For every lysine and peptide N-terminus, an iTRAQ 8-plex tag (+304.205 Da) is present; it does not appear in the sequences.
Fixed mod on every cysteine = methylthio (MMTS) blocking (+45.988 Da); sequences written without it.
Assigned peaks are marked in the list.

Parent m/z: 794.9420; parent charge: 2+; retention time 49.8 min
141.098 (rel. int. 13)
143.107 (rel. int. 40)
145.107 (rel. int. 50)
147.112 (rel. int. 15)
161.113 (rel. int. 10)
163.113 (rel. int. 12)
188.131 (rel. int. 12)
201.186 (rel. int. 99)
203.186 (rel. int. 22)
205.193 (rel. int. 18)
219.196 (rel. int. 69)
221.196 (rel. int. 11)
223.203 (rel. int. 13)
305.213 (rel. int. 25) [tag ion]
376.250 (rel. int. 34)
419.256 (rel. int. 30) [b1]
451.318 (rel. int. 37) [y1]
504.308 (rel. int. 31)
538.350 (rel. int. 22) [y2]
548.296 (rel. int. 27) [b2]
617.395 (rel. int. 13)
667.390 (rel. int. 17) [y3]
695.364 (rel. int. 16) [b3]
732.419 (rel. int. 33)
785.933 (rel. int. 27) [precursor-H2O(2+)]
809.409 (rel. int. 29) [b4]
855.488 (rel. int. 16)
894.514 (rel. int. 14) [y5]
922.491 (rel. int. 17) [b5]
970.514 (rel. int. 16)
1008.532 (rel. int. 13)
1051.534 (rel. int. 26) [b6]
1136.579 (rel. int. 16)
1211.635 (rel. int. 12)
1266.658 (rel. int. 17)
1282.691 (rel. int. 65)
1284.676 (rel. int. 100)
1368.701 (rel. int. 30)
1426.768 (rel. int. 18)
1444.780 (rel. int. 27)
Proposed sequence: NEFNLESK (prob. 99%)
Modified residues: only the fixed ones
Formula: C56[13C]14H113N17[15N]2O22
Calculated mass: 1587.8718 Da
Precursor mass error: -1.5 ppm
Explained intensity: 26%
Bonds covered: 7 of 7
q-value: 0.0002
Observed mass: 1587.869 Da

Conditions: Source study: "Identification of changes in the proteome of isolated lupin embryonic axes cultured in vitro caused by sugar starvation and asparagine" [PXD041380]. Species in the dataset: Lupinus albus and Lupinus mutabilis. The study asks how sugar starvation and asparagine feeding change the proteome of lupin embryonic axes, with a focus on lipid breakdown, peroxisomes and autophagy. Embryonic axes of white lupin and Andean lupin were isolated from imbibed seeds and cultured for 96 h in the dark on Heller medium with or without 60 mM sucrose, each with or without 35 mM asparagine. Proteins were compared by multiplexed iTRAQ labelling in three independent experiments. Recorded for this sample: material: embryonic axes; time: 96 h in vitro culture; medium: Heller medium. Cleavage enzyme: trypsin. The measurements were made on Q Exactive.